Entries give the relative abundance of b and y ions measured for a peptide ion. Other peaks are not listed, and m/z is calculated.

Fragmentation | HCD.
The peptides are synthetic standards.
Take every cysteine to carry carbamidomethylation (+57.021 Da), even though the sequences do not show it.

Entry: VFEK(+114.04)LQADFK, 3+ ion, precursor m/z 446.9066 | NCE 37
147.113 440 y1
247.144 160 b2
294.181 999 y2
409.208 150 y3
480.245 350 y4
608.304 220 y5
721.388 310 y6
963.526 70 y7

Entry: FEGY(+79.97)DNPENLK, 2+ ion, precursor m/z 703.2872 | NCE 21
147.113 90 y1
260.197 100 y2
277.118 609 b2
334.140 70 b3
374.240 80 y3
565.232 320 y9²⁺
577.169 130 b4
600.335 370 y5
629.753 200 y10²⁺
692.196 140 b5
714.378 150 y6
806.239 130 b6
829.405 150 y7
1032.335 70 b8
1072.435 70 y8
1129.456 999 y9
1146.378 50 b9
1258.499 30 y10
1259.462 60 b10

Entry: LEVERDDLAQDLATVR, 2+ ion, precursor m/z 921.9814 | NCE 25
175.119 130 y1
243.134 40 b2
559.356 999 y5
642.807 40 b11²⁺
674.383 40 y6
686.863 370 y12²⁺
742.373 210 b6
800.918 669 y14²⁺
857.400 589 b7
873.479 90 y8
986.563 470 y9
1101.590 180 y10
1169.580 40 b10
1216.617 50 y11
1284.607 789 b11
1668.844 90 b15

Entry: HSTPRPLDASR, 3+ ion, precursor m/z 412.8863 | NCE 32
175.119 210 y1
225.098 180 b2
262.151 20 y2
290.154 50 b5²⁺
326.146 20 b3
329.680 60 y6²⁺
333.188 480 y3
407.730 10 y7²⁺
448.215 110 y4
452.735 50 b8²⁺
456.257 220 y8²⁺
488.254 20 b9²⁺
506.780 180 y9²⁺
531.770 20 b10²⁺
550.296 999 y10²⁺
561.299 60 y5
658.352 420 y6

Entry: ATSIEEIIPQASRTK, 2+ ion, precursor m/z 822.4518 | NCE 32
173.092 20 b2
260.124 20 b3
373.208 30 b4
394.225 20 y7²⁺
491.294 30 y4
502.251 30 b5
562.331 30 y5
631.293 100 b6
636.351 20 y11²⁺
690.389 20 y6
692.893 20 y12²⁺
736.409 30 y13²⁺
744.377 90 b7
787.442 999 y7
857.461 20 b8
900.526 310 y8
1013.610 160 y9
1142.653 150 y10
1271.695 170 y11
1384.779 20 y12
1471.812 10 y13

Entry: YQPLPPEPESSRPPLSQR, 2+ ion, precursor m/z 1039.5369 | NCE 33
175.119 269 y1
292.129 999 b2
303.178 32 y2
389.182 204 b3
502.266 86 b4
514.286 43 y9²⁺
599.319 21 b5
600.346 11 y5
627.333 569 y11²⁺
697.399 451 y6
740.381 54 y13²⁺
788.908 999 y14²⁺
825.414 32 b7
845.450 21 y15²⁺
853.500 11 y7
893.976 623 y16²⁺
940.532 11 y8
958.005 43 y17²⁺
1027.564 86 y9
1051.510 21 b9
1253.660 118 y11
1381.675 86 b12
1479.755 54 y13
1576.808 226 y14
1689.892 11 y15
1786.945 32 y16
1903.955 21 b17

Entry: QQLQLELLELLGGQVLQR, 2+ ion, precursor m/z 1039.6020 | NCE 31
175.119 160 y1
257.124 260 b2
303.178 130 y2
370.208 290 b3
416.262 60 y3
498.267 60 b4
515.330 140 y4
611.351 60 b5
700.410 200 y6
740.394 40 b6
757.432 999 y7
853.478 40 b7
870.516 529 y8
983.600 450 y9
1095.604 50 b9
1112.642 500 y10
1225.726 470 y11
1338.810 290 y12
1467.853 310 y13
1580.937 180 y14

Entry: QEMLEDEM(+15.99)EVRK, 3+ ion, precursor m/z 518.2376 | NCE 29
147.113 40 y1
258.108 90 b2
303.214 100 y2
339.684 110 y5²⁺
389.149 20 b3
402.282 100 y3
404.205 210 y6²⁺
461.719 360 y7²⁺
526.240 919 y8²⁺
531.325 170 y4
582.782 999 y9²⁺
648.302 679 y10²⁺
678.360 110 y5
712.823 110 y11²⁺
807.403 70 y6
922.430 120 y7
1051.472 80 y8
1164.557 10 y9

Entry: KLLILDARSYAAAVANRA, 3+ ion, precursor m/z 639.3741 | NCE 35
242.186 120 b2
355.270 110 b3
360.199 20 y3
431.236 70 y4
468.354 60 b4
530.305 50 y5
575.310 100 y11²⁺
581.438 10 b5
587.353 10 b10²⁺
601.342 70 y6
610.828 999 y12²⁺
622.872 10 b11²⁺
658.390 20 b12²⁺
668.342 180 y13²⁺
672.379 60 y7
693.909 20 b13²⁺
696.465 40 b6
724.884 380 y14²⁺
743.416 50 y8
781.426 460 y15²⁺
837.968 999 y16²⁺
894.510 470 y17²⁺
906.479 20 y9
993.511 40 y10

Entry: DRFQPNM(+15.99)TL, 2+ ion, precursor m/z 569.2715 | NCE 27
132.102 50 y1
233.150 150 y2
272.135 40 b2
379.683 70 b6²⁺
380.185 70 y3
419.204 40 b3
453.200 230 b7²⁺
494.228 20 y4
503.724 60 b8²⁺
547.262 999 b4
591.281 310 y5
644.315 30 b5
758.358 220 b6
905.393 200 b7
1006.441 60 b8

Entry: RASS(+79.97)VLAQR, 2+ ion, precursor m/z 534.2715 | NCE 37
175.119 999 y1
228.146 160 b2
303.178 130 y2
315.178 70 b3
374.215 310 y3
487.299 280 y4
586.367 410 y5
694.328 100 b6
765.365 70 b7

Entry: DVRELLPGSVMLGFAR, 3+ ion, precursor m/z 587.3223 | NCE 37
175.119 330 y1
215.103 50 b2
246.156 40 y2
393.224 80 y3
450.246 999 y4
484.264 60 b9²⁺
500.246 130 b4
517.776 110 y10²⁺
563.330 839 y5
613.330 430 b5
694.370 839 y6
695.382 230 y13²⁺
726.414 939 b6
793.439 200 y7
880.489 250 b8
937.492 280 y9
967.521 250 b9
1034.545 150 y10
1066.589 190 b10
1197.630 60 b11

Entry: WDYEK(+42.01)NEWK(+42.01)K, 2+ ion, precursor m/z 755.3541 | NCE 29
147.113 480 y1
302.114 829 b2
317.218 729 y2
458.748 100 y6²⁺
465.177 180 b3
503.298 569 y3
523.269 40 y7²⁺
594.219 140 b4
604.801 330 y8²⁺
632.340 300 y4
746.383 849 y5
764.325 70 b5
878.368 30 b6
916.489 999 y6
1007.411 100 b7
1045.531 779 y7
1193.490 50 b8
1208.595 959 y8
1323.622 659 y9
1363.595 60 b9